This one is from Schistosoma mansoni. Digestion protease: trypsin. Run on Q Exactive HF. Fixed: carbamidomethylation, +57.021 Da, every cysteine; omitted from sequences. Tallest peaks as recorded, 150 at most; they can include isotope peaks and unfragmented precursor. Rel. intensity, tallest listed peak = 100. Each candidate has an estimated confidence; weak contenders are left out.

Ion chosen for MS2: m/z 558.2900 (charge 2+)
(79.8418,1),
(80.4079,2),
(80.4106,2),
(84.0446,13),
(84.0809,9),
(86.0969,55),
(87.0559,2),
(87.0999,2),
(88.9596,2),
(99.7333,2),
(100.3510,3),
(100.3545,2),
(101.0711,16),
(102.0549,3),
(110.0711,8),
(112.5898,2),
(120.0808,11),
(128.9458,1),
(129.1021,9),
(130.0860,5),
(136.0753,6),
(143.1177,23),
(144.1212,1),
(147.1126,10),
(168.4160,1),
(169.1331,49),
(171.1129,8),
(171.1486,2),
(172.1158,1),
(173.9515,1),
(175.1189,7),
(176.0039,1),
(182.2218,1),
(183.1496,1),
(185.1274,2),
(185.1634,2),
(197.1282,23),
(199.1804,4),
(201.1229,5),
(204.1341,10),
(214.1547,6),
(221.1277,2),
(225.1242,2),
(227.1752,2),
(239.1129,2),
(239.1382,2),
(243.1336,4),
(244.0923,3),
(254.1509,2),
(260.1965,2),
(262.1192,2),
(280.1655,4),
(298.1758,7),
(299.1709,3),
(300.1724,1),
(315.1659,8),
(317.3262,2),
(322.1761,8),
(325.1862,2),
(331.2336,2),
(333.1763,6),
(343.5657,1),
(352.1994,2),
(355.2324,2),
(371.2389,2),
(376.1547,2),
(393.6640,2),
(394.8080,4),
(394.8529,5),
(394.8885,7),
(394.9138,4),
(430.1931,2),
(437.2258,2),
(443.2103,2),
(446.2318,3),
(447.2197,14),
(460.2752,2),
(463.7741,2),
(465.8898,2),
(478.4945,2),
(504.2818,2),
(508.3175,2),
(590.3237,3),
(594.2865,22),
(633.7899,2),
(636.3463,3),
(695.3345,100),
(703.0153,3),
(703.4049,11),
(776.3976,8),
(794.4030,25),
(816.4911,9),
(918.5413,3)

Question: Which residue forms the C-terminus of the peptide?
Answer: That is lysine (K).

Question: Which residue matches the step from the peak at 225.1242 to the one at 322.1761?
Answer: Peak-to-peak difference 97.0519; matches proline (P), residue mass 97.0528.

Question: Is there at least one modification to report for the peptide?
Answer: Yes, this peptide has cyclisation to pyroglutamate on the N-terminus.

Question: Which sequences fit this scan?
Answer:
  (pyro)-QLPVTFNEGK, probability 0.99

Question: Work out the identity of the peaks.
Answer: 84.0446 a1, 84.0809 imm. K-NH3, 86.0969 imm. L/I, 87.0559 imm. N, 87.0999 imm. L/I 13C, 101.0711 imm. Q, 102.0549 imm. E, 120.0808 imm. F, 129.1021 y1-H2O, 130.0860 y1-NH3, 147.1126 y1, 197.1282 a2, 201.1229 internal-VT, 204.1341 y2, 225.1242 b2, 244.0923 internal-NE, 262.1192 internal-FN, 280.1655 internal-PVT-H2O, 298.1758 internal-PVT, 315.1659 y3-H2O, 322.1761 b3, 333.1763 y3, 430.1931 y4-NH3, 437.2258 y8-H2O^2, 446.2318 y8^2, 447.2197 y4, 504.2818 b5-H2O, 594.2865 y5, 695.3345 y6, 776.3976 y7-H2O, 794.4030 y7

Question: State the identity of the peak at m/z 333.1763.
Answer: The peak at m/z 333.1763 comes from y3, that is, the last 3 residues (EGK), charge 1+.